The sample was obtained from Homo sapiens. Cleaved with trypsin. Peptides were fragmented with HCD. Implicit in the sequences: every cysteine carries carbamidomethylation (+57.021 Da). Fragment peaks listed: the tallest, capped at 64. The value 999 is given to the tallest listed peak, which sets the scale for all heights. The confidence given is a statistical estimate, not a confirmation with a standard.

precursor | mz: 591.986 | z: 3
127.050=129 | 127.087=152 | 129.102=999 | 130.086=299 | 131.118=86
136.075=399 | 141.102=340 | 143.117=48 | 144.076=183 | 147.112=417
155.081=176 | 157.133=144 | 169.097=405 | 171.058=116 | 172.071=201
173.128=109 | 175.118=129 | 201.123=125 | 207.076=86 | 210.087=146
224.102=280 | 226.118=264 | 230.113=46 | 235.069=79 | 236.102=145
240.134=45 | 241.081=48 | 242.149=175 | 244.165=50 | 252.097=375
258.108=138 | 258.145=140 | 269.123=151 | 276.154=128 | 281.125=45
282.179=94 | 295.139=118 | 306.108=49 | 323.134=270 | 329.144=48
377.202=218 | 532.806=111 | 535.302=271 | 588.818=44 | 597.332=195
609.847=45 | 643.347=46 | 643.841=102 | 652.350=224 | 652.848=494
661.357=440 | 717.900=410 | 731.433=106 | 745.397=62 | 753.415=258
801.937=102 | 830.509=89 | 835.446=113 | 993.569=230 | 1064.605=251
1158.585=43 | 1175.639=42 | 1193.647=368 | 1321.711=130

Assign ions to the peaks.
- 147.112: y1 +K
- 276.154: y2 +E
- 377.202: y3 +T
- 731.433: y6 +RVV
- 830.509: y7 +V
- 993.569: y8 +Y
- 1064.605: y9 +A
- 532.806: y9 2+
- 1193.647: y10 +E
- 597.332: y10 2+
- 1321.711: y11 +Q
- 661.357: y11 2+
- 717.900: y12 2+ +L
- 753.415: y13 2+ +A
- 801.937: y14 2+ +P
- 172.071: b2 +NG
- 269.123: b3 +P
- 129.102: y1-H2O
- 130.086: y1-NH3
- 258.145: y2-H2O
- 1175.639: y10-H2O
- 588.818: y10-NH3 2+
- 652.350: y11-H2O 2+
- 652.848: y11-NH3 2+
- 252.097: b3-NH3
- 323.134: b4-NH3
- 144.076: a2
- 127.087: internal-GP-CO
- 141.102: internal-PA-CO
- 155.081: internal-GP
- 169.097: internal-PA
- 173.128: internal-VT-CO
- 201.123: internal-VT
- 226.118: internal-GPA
- 230.113: internal-QE-CO
- 242.149: internal-LQ
- 258.108: internal-QE
- 282.179: internal-PAL
- 329.144: internal-QEA
- 136.075: Y immonium

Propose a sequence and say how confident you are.
NGPALQEAYVRVVTEK
Reliability: 99%
Could also be: none found

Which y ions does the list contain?
y1, y2, y3, y6, y7, y8, y9, y10, y11, y12, y13 and y14.